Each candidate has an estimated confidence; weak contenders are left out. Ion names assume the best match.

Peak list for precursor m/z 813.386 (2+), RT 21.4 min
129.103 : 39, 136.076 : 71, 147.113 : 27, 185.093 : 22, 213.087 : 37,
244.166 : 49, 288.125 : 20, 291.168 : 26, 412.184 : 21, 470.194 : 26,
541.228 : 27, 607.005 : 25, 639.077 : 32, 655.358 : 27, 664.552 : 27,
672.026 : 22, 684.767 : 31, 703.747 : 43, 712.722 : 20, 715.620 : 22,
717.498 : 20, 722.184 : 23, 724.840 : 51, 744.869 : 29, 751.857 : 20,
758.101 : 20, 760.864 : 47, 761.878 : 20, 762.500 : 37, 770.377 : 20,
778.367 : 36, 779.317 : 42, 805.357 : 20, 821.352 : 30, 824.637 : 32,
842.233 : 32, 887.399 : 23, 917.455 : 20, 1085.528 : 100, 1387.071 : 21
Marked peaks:
1085.53 y11
129.10 y1-H2O
655.36 y7
147.11 y1
541.23 b5
291.17 y3
470.19 PNEE internal
412.18 b4
917.46 y9
770.38 y8
Best hit: APNEEPAFDHGGISGK
Confidence: 0.90
Close rivals: nothing close
Mods: none
Intensity explained: 26%
Cleavages seen: 7 of 15
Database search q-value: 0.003

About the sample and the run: Enzyme: trypsin. Acquisition: HCD on LTQ Orbitrap Elite.